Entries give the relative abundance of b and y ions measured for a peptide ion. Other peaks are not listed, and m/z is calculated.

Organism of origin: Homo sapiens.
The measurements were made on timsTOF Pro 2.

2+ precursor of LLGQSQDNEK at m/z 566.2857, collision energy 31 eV
227.175;617 (b(2))
276.155;604 (y(2))
284.197;407 (b(3))
390.198;629 (y(3))
412.255;123 (b(4))
505.225;148 (y(4))
633.284;284 (y(5))
720.316;296 (y(6))
742.373;358 (b(7))
848.374;530 (y(7))
905.396;999 (y(8))
1018.480;148 (y(9))

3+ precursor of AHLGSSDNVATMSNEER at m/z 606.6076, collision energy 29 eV
209.103;553 (b(2))
304.162;83 (y(2))
322.187;363 (b(3))
379.209;348 (b(4))
383.163;386 (y(6)++)
391.675;522 (b(8)++)
433.204;545 (y(3))
433.687;333 (y(7)++)
441.209;870 (b(9)++)
466.241;416 (b(5))
476.728;439 (b(10)++)
518.740;379 (y(9)++)
527.252;166 (b(11)++)
547.247;371 (y(4))
553.273;348 (b(6))
634.279;674 (y(5))
636.288;310 (b(13)++)
668.300;272 (b(7))
720.307;295 (y(13)++)
765.320;734 (y(6))
782.343;893 (b(8))
805.360;348 (y(15)++)
866.367;999 (y(7))
881.411;379 (b(9))
937.404;500 (y(8))
952.448;348 (b(10))
1053.496;76 (b(11))

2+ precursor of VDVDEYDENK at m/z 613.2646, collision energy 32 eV
215.103;304 (b(2))
261.156;263 (y(2))
314.171;299 (b(3))
390.198;232 (y(3))
429.198;113 (b(4))
505.225;453 (y(4))
558.241;113 (b(5))
668.289;999 (y(5))
721.304;221 (b(6))
797.331;304 (y(6))
912.358;530 (y(7))
1011.427;515 (y(8))
1126.453;51 (y(9))

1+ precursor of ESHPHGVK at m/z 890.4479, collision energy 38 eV
303.203;678 (y(3))
451.194;274 (b(4))
537.314;999 (y(5))
588.253;523 (b(5))
645.274;571 (b(6))
674.373;297 (y(6))
744.342;583 (b(7))

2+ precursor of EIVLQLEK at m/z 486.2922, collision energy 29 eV
243.134;133 (b(2))
276.155;158 (y(2))
342.202;207 (b(3))
389.239;100 (y(3))
455.286;178 (b(4))
517.298;299 (y(4))
583.345;249 (b(5))
630.382;999 (y(5))
729.451;344 (y(6))
842.535;87 (y(7))

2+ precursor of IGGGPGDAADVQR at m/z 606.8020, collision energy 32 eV
228.134;133 (b(3))
303.178;290 (y(2))
402.246;652 (y(3))
439.230;260 (b(6))
517.273;255 (y(4))
554.257;138 (b(7))
588.310;999 (y(5))
625.294;214 (b(8))
659.347;321 (y(6))
774.374;61 (y(7))
811.358;61 (b(10))
831.396;428 (y(8))
928.448;158 (y(9))
985.470;148 (y(10))
1042.491;107 (y(11))
1099.513;224 (y(12))